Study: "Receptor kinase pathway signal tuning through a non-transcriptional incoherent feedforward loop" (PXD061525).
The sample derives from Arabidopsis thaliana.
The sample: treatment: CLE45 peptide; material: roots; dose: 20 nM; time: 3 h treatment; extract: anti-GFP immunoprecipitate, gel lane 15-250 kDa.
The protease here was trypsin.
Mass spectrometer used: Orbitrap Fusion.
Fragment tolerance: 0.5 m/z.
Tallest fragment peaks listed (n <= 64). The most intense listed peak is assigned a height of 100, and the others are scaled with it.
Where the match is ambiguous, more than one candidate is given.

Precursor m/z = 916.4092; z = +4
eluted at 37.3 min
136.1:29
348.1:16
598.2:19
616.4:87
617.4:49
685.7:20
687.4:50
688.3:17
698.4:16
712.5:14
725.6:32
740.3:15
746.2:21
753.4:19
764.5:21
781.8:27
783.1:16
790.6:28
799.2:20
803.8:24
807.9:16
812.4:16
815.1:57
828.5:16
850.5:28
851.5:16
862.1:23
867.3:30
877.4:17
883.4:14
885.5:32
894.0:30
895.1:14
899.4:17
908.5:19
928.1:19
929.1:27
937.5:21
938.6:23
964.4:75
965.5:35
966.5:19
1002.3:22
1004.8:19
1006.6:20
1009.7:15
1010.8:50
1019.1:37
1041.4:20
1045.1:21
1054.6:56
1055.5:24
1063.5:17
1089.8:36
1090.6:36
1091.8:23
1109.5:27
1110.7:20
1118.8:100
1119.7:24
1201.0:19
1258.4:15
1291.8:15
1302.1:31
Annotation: 136.1 -> Y immonium | 348.1 -> y4 | 616.4 -> y7 | 687.4 -> y8 | 688.3 -> y8 iso1 | 746.2 -> b20³⁺ | 812.4 -> b14²⁺ | 850.5 -> y9 | 851.5 -> y9 iso1 | 894.0 -> b15²⁺ | 937.5 -> b16²⁺ | 964.4 -> y10 | 965.5 -> y10 iso1 | 1019.1 -> b17²⁺ | 1054.6 -> b18²⁺ | 1063.5 -> y11 | 1089.8 -> b19²⁺ or b9 | 1109.5 -> b20-H2O²⁺ | 1118.8 -> b20²⁺ | 1291.8 -> b23-H2O²⁺
Possible identities: {"LTEDDHYSQNVHSPYSYAAGYNSVNYAPNGSGGK": 0.90}
Calculated monoisotopic mass: 3661.5982 Da | Precursor mass error: +2.6 ppm | Cleavages seen: 12 of 33 | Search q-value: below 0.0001 | Species: Arabidopsis thaliana | Observed mass: 3661.608 Da | Residues the ladder does not order: L1-P14, A19-G20, Y21-S23, P28-G30, S31-K34